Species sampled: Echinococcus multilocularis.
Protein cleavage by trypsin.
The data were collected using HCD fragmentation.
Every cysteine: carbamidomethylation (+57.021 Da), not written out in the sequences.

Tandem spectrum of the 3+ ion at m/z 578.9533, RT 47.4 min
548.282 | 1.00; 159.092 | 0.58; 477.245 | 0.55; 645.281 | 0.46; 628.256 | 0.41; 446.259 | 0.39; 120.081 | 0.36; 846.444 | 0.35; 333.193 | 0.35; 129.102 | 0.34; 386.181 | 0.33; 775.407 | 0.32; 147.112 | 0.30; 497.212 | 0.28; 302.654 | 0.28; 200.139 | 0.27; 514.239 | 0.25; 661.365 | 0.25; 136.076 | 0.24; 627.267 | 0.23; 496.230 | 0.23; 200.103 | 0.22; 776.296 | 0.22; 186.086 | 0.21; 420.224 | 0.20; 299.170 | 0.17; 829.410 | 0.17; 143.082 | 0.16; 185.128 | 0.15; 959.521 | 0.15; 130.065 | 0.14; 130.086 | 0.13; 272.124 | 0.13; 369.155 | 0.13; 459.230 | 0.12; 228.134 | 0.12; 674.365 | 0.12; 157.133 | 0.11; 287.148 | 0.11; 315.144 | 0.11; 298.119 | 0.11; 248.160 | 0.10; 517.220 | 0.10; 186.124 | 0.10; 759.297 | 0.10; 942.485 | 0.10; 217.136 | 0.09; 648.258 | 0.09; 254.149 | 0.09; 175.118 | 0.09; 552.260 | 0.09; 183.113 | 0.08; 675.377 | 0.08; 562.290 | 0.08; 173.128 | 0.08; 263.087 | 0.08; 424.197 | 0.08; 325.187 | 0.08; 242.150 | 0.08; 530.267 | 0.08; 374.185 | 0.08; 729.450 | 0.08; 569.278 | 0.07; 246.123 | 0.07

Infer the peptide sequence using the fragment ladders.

The precursor, m/z 578.9533 with charge state 3+, has neutral mass 1733.838 Da.

y ladder as read from the C-terminus, with water plus a proton (19.018) as the base:
y1 147.112: +128.094 = K
y2 333.193: +186.081 = W
y3 420.224: +87.031 = S
y4 477.245: +57.021 = G
y5 548.282: +71.037 = A
y6 661.365: +113.083 = L/I
y7 775.407: +114.042 = N
y8 846.444: +71.037 = A
y9 959.521: +113.077 = L/I
The last y ion falls 775.32 short of MH+, which corresponds to a gap of unknown composition

Starting from a proton (1.007), the b series reads from the N-terminus:
b2 315.144: +314.137 = perhaps Q + W (order unknown)
b3 386.181: +71.037 = A
b4 514.239: +128.058 = Q
b5 645.281: +131.042 = M

Joining the ladders at b 645.281 and y 959.521: 131.05 = M

Together the steps give <gap 314.137>AQMMLANLAGSWK, with each open stretch written as its mass. Leu and Ile weigh the same, so both are written L.

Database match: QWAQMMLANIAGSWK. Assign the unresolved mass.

314.137 = QW (calculated 314.138)
The peptide's calculated mass is 1733.838 Da.

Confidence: 0.99
Annotated peaks:
147.112 y1
333.193 y2
420.224 y3
477.245 y4
548.282 y5
661.365 y6
775.407 y7
846.444 y8
959.521 y9
315.144 b2
386.181 b3
514.239 b4
645.281 b5
129.102 y1-18
130.086 y1-17
459.230 y4-18
530.267 y5-18
298.119 b2-17
369.155 b3-17
496.230 b4-18
497.212 b4-17
627.267 b5-18
628.256 b5-17
759.297 b6-17
287.148 a2
157.133 LA-28 internal
185.128 LA internal
186.086 AN internal
200.103 AQ internal
200.139 NI-28 internal
228.134 NI internal
242.150 IAG internal
263.087 MM internal
299.170 LAN internal
517.220 WAQM internal
159.092 immonium W